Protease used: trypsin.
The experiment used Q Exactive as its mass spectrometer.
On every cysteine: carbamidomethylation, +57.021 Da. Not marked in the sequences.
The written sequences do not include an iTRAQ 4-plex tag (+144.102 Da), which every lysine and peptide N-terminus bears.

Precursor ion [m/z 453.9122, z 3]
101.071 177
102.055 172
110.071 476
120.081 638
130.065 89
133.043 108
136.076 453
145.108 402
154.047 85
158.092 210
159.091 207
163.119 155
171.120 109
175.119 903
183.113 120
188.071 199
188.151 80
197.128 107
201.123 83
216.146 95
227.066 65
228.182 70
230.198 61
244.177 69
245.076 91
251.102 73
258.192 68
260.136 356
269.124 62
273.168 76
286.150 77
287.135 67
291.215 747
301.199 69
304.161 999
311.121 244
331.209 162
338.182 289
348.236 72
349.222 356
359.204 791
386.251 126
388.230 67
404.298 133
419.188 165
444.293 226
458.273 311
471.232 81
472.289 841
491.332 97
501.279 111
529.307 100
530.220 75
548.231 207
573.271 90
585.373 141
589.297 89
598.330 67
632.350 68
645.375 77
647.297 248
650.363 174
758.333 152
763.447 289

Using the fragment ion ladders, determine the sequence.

The precursor at m/z 453.9122, charge 3+, has a neutral mass of 1358.715 Da.

y series, reading in from the C-terminus, initial value water plus a proton (19.018):
y1 175.119: +156.101 = R
y2 304.161: +129.042 = E
y3 419.188: +115.027 = D
y4 548.231: +129.043 = E
y5 647.297: +99.066 = V
Gap between the last y ion and the whole peptide (MH+): 712.43 = a gap (residues unknown)

b fragments, read from the N-terminus, starting with one proton (1.007):
b1 260.136: +259.129 = D with the terminal +144.10
b2 359.204: +99.068 = V
b3 472.289: +113.085 = L/I
b4 585.373: +113.084 = L/I

Between the cleavages of b 585.373 and y 647.297, by the precursor mass: 128.06 = Q

It matches DVLLQVEDER, which is 1358.716 Da by calculation. Note that the steps do not separate L from I.

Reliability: 99%
Peak annotations: 101.071 = imm(Q), 102.055 = imm(E), 145.108 = whole tag, 158.092 = y_1-NH3, 175.119 = y_1, 227.066 = internal ED-H2O, 245.076 = internal ED, 260.136 = b_1, 286.150 = y_2-H2O, 287.135 = y_2-NH3, 304.161 = y_2, 331.209 = a_2, 359.204 = b_2, 419.188 = y_3, 444.293 = a_3, 472.289 = b_3, 530.220 = y_4-H2O, 548.231 = y_4, 585.373 = b_4, 647.297 = y_5, 758.333 = y_6-NH3